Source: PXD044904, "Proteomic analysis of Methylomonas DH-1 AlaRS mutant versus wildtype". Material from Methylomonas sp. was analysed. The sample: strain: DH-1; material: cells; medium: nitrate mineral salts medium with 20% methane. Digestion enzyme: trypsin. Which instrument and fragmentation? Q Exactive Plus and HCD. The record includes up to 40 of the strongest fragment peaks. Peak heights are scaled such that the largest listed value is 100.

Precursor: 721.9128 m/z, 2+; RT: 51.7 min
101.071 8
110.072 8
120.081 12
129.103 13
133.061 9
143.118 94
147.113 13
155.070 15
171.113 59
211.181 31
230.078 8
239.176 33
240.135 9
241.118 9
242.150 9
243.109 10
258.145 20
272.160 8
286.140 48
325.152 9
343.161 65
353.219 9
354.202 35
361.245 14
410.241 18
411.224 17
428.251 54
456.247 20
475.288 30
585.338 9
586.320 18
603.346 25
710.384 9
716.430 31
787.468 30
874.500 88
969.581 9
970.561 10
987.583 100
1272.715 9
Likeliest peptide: GLDGILSAIQNTLK (very high)
Mods: none
Elemental formula: C63H111N17O21
Theoretical neutral mass: 1441.8140 Da
Precursor mass error: -2.1 ppm
Explained intensity: 78%
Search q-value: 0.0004
Peak annotations: 147.113 -> y1; 361.245 -> y3; 475.288 -> y4; 603.346 -> y5; 716.430 -> y6; 787.468 -> y7; 874.500 -> y8; 987.583 -> y9; 1272.715 -> y12; 171.113 -> b2; 286.140 -> b3; 343.161 -> b4; 456.247 -> b5; 129.103 -> y1-18; 585.338 -> y5-18; 586.320 -> y5-17; 969.581 -> y9-18; 970.561 -> y9-17; 325.152 -> b4-18; 143.118 -> a2; 258.145 -> a3; 428.251 -> a5; 242.150 -> internal IQ; 243.109 -> internal QN; 272.160 -> internal LSA; 101.071 -> Q immonium